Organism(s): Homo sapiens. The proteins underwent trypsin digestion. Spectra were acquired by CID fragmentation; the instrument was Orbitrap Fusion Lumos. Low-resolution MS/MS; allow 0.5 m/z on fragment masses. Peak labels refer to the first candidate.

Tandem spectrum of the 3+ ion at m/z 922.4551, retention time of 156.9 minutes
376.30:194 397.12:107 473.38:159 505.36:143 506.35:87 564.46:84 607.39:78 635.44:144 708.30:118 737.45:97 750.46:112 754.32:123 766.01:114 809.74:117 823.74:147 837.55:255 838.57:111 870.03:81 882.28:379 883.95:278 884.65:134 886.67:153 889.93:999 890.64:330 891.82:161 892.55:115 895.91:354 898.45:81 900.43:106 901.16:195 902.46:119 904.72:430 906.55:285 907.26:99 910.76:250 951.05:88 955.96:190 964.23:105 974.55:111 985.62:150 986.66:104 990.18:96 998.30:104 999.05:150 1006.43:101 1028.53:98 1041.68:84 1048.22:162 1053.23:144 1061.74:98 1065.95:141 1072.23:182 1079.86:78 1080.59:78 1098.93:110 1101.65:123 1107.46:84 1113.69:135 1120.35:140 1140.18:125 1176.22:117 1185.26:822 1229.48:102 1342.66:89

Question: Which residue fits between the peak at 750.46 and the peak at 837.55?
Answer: Gap 87.09: serine (S), residue mass 87.03.

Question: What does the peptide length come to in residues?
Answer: The peptide is 21 residues long.

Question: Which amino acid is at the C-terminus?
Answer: Lysine, K.

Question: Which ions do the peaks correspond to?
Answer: {"376.30": "y1", "564.46": "y3", "635.44": "y4", "750.46": "y5", "837.55": "y6", "974.55": "y7", "1061.74": "y8", "1006.43": "y17^2", "1079.86": "y18^2", "1185.26": "y20^2", "397.12": "b1", "607.39": "b3", "754.32": "b4", "882.28": "b5", "1229.48": "b8", "1342.66": "b9", "1065.95": "b17^2", "1101.65": "b18^2", "889.93": "parent-H3PO4^3", "838.57": "y6+i"}

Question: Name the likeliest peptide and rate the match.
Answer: {"(tmt)-S(ph)PLFQFAEISSSTSHSDASTK(tmt)": 0.98}

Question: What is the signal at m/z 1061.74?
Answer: It is y8 at m/z 1061.74: the last 8 residues (SHSDASTK), charge 1+.

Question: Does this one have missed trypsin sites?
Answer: No missed sites.

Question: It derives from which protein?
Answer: HMG box transcription factor BBX (BBX, Q8WY36), residues 243 to 263.